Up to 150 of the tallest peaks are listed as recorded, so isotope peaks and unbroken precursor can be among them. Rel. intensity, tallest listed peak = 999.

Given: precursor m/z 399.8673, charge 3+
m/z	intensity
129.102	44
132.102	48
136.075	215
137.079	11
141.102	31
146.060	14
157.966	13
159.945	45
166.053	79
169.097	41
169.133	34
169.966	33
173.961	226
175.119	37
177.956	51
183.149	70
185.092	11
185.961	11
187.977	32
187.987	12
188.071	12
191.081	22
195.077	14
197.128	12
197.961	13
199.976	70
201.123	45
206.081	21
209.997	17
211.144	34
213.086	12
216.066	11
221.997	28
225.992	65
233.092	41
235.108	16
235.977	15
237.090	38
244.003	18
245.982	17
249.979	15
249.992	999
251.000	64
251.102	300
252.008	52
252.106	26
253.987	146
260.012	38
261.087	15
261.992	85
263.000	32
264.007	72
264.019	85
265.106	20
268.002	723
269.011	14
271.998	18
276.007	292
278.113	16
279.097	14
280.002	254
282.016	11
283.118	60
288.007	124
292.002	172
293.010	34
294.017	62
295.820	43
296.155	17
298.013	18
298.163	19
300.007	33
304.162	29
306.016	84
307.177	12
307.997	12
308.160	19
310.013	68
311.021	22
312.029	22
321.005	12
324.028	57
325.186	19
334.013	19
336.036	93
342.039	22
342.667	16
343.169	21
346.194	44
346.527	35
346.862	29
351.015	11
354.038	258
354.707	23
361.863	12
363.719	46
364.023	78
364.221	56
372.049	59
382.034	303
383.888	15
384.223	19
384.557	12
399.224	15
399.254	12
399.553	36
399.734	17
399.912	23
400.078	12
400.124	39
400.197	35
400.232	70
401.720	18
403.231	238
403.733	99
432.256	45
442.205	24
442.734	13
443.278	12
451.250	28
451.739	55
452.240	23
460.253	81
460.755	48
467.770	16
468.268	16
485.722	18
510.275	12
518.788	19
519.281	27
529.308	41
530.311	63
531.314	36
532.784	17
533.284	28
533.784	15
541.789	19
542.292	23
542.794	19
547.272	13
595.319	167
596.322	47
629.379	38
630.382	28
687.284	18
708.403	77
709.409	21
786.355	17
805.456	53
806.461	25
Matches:
#1 DYNPLYKER | 0.99
Modified residues: none | Elemental formula: C54H80N14O17 | Theoretical neutral mass: 1196.5826 Da | Precursor mass error: -2.1 ppm | Explained intensity: 21% | Cleavages seen: 8 of 8 | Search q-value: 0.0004 | Protein match: Probable ATP-dependent RNA helicase DDX23 (DDX23, Q9BUQ8) | Protein positions: 285-293 | Organism: Homo sapiens | Precursor neutral mass: 1196.580 Da | Residues whose order the peaks leave open: none
Interpreted peaks: imm(Y) 136.075 | imm(Y) isotope 137.079 | y1 175.119 | a2 251.102 | a2 isotope 252.106 | b2-H2O 261.087 | b2 279.097 | y4++ 298.163 | y2 304.162 | y5-NH3++ 346.194 | y5++ 354.707 | y6++ 403.231 | y6++ isotope 403.733 | y3 432.256 | y7-H2O++ 451.250 | y7-NH3++ 451.739 | y7-NH3++ isotope 452.240 | y7++ 460.253 | y7++ isotope 460.755 | y8-H2O++ 532.784 | y8++ 541.789 | y8++ isotope 542.292 | y8++ 2nd isotope 542.794 | y4 595.319 | y4 isotope 596.322 | y5 708.403 | y5 isotope 709.409 | y6 805.456 | y6 isotope 806.461

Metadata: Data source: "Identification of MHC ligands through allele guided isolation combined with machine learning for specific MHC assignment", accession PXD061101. Sample origin: Homo sapiens. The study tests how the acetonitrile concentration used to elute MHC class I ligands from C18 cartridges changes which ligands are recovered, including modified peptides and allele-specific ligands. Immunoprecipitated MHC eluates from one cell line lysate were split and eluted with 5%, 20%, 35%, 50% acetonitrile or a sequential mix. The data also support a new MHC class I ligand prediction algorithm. Conditions of this sample: strain: LP-1; material: cell line MHC class I immunopeptides; extract: 20% acetonitrile C18 elution. Keep in mind that nobody digested this sample with a protease before measuring it. The spectra come from Q Exactive, and fragmentation was by HCD.